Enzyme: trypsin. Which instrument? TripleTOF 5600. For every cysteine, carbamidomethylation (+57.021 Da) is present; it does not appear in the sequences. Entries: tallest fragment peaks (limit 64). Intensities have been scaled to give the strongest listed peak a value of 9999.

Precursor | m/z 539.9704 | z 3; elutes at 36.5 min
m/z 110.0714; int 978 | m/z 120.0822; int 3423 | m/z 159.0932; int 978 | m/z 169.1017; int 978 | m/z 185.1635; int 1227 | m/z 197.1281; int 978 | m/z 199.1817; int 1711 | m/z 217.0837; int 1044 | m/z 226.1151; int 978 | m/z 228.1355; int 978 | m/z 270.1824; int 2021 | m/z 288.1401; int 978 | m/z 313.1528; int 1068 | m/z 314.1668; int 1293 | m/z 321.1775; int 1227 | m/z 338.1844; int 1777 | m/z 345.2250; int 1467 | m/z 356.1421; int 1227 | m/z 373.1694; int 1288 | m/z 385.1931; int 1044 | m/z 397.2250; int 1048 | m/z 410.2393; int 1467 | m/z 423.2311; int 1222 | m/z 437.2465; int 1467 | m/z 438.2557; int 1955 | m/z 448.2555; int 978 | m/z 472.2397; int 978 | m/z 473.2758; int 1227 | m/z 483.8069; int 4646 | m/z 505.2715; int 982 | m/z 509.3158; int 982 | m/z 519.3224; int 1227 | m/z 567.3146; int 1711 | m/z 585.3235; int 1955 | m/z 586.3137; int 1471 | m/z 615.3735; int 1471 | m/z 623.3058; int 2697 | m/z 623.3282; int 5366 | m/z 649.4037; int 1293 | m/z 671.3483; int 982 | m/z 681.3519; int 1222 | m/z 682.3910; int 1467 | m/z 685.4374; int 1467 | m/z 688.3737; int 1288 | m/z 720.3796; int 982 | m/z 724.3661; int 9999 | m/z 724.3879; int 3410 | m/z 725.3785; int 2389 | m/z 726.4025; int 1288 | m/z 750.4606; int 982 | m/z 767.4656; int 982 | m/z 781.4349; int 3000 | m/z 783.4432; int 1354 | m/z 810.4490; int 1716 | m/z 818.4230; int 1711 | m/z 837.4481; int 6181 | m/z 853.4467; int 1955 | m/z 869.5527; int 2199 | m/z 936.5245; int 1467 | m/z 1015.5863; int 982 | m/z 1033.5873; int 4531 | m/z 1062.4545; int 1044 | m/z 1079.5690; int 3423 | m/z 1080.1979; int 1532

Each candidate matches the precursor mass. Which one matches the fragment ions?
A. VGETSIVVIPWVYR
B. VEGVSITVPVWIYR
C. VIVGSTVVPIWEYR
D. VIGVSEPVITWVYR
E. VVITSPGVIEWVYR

D: VIGVSEPVITWVYR. b and y ion matches: 4 for A, 4 for B, 1 for C, 10 for D and 3 for E.

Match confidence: 0.99
Peak labels: 159.09 (immonium W), 185.16 (a2), 270.18 (b3), 338.18 (y2), 373.17 (internal GVSE), 437.25 (y3), 567.31 (b6-H2O), 585.32 (b6), 623.33 (y4), 724.39 (y5), 781.43 (b8), 837.45 (y6), 936.52 (y7), 1015.59 (y8-H2O), 1033.59 (y8)